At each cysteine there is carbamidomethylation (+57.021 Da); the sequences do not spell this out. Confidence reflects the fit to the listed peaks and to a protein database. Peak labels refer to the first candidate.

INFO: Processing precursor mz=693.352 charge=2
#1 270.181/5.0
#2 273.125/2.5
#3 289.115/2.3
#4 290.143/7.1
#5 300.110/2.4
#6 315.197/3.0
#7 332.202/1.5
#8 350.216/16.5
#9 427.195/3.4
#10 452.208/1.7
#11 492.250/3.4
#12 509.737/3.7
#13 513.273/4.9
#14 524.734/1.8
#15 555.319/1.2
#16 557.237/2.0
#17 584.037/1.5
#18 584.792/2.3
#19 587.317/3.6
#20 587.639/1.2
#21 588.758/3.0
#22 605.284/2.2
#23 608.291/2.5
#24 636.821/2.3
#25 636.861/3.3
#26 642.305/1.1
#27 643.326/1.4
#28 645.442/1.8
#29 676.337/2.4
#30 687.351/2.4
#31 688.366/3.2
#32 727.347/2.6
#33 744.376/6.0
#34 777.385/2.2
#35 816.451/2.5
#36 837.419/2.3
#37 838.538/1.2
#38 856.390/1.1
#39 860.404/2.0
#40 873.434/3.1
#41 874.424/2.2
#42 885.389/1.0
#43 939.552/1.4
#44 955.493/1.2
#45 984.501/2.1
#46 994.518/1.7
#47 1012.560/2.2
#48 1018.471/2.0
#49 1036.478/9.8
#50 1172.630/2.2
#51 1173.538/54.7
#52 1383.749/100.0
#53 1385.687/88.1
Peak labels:
290.143 → y2+
332.202 → b3-H2O+
350.216 → b3+
427.195 → y3+
509.737 → y8-H2O++
513.273 → b4+
557.237 → y4-NH3+
687.351 → y5+
727.347 → y6-NH3+
744.376 → y6+
856.390 → y7-NH3+
1018.471 → y8-H2O+
1036.478 → y8+
1173.538 → y9+
1385.687 → prec+
Assignment: LVHYEGLFHDR (99%)
Formula: C64H92N18O17; Share of listed intensity explained: 53%; Backbone bonds with an ion: 7 of 10; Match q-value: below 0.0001; Observed mass: 1384.689 Da

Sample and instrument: Digestion enzyme: trypsin.